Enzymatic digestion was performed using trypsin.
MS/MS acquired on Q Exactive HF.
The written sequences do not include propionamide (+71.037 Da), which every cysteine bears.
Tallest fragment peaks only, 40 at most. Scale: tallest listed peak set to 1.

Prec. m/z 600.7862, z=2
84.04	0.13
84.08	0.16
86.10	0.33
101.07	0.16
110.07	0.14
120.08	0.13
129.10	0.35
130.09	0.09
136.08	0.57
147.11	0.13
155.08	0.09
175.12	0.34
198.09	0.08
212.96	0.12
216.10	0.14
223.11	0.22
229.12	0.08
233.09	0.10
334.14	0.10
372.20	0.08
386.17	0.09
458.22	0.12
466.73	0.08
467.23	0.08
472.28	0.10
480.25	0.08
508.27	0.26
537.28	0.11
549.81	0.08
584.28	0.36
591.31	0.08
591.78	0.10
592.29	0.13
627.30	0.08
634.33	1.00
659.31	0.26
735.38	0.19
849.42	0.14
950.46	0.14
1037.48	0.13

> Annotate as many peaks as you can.
mz,ion
175.12,y1+ +R
480.25,y4+ +GTF
537.28,y5+ +G
634.33,y6+ +P
735.38,y7+ +T
849.42,y8+ +N
950.46,y9+ +T
1037.48,y10+ +S
466.73,y9-H2O++
233.09,b2-H2O+
334.14,b3-H2O+
223.11,a2+
591.78,precursor-H2O++
155.08,internal-PG
198.09,internal-TN-H2O
216.10,internal-TN
120.08,immonium F
136.08,immonium Y
467.23,y9-H2O++ iso1

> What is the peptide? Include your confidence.
YSTNTPGGTFR
P(correct): 0.99